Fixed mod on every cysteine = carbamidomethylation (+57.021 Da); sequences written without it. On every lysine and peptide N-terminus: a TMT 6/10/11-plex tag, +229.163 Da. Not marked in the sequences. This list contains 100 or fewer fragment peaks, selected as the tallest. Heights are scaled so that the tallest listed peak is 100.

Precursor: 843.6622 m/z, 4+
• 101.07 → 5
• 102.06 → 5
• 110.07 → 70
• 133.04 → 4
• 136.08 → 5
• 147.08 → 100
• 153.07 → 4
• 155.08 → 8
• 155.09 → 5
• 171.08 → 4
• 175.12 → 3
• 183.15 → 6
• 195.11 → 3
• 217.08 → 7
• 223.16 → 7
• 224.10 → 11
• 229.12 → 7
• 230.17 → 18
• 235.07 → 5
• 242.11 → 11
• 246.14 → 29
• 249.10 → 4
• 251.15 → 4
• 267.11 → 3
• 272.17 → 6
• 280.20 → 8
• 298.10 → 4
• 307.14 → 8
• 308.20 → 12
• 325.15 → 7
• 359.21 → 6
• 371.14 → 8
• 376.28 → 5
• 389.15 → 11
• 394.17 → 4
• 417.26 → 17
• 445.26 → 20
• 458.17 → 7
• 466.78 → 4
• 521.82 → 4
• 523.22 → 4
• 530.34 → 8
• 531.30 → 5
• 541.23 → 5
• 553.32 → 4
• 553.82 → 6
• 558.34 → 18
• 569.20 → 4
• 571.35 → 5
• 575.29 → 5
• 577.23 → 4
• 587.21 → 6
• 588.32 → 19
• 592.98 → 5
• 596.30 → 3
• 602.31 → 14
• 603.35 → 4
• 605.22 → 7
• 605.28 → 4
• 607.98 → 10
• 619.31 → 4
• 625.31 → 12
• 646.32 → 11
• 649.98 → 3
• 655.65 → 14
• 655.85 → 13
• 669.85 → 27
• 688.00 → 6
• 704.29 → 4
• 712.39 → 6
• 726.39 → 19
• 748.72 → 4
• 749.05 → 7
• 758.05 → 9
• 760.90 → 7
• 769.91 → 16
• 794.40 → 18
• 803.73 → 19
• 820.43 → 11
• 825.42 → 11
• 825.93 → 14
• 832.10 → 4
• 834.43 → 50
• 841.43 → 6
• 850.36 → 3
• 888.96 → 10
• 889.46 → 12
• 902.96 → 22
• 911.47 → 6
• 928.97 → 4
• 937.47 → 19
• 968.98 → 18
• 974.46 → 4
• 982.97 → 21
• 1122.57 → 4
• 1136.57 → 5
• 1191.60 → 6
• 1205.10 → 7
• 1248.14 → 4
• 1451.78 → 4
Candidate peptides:
* ESEKENYLSEHCPPLHIP[+15.9949]GSMSEVQ [65%]
* ESEKENYLSEHCPPLHIPGSM[+15.9949]SEVQ [30%]
Positional isomers that this scan does not fully resolve.
Protein: Troponin I, fast skeletal muscle (Tnni2, P13412)
Annotated peaks (top candidate): 101.07 Imm-Q; 102.06 Imm-E; 110.07 Imm-H; 133.04 Imm-C(cam); 136.08 Imm-Y; 147.08 y1+; 171.08 internal-P[+15.9949]G; 195.11 internal-PP; 217.08 internal-SE; 223.16 internal-LH-CO; 229.12 y2-NH3+; 230.17 whole tag; 246.14 y2+; 249.10 internal-EH-H2O; 251.15 internal-LH; 267.11 internal-EH; 298.10 internal-HC; 308.20 internal-PPL; 359.21 b1+; 389.15 internal-P[+15.9949]GSM; 445.26 internal-PPLH; 466.78 b4++; 531.30 b5++; 558.34 internal-PPLHI; 575.29 b3+; 588.32 b6++; 602.31 b11+++; 605.22 internal-P[+15.9949]GSMSE; 655.65 b12+++; 669.85 b7++; 688.00 b13+++; 726.39 b8++; 758.05 b15+++; 760.90 b9-H2O++; 769.91 b9++; 803.73 b16+++; 825.42 b10-H2O++; 825.93 b10-H2O++ 13C; 834.43 b10++; 841.43 b17+++; 850.36 y8+; 902.96 b11++; 974.46 b12-NH3++; 982.97 b12++; 1136.57 b15++; 1205.10 b16++; 1451.78 b8+

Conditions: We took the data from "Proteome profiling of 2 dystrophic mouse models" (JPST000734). The specimen is from Mus musculus. Experimental condition: strain: C57BL/6 background; material: tibialis anterior muscle; health: mixed: healthy and Duchenne muscular dystrophy models; multiplexed genotypes: wild type, mdx, mdx52 (3 mice each); fraction: IEF fraction 55. The peptides come from proteins digested with trypsin. Instrument used: Q Exactive. Fragmentation used: HCD.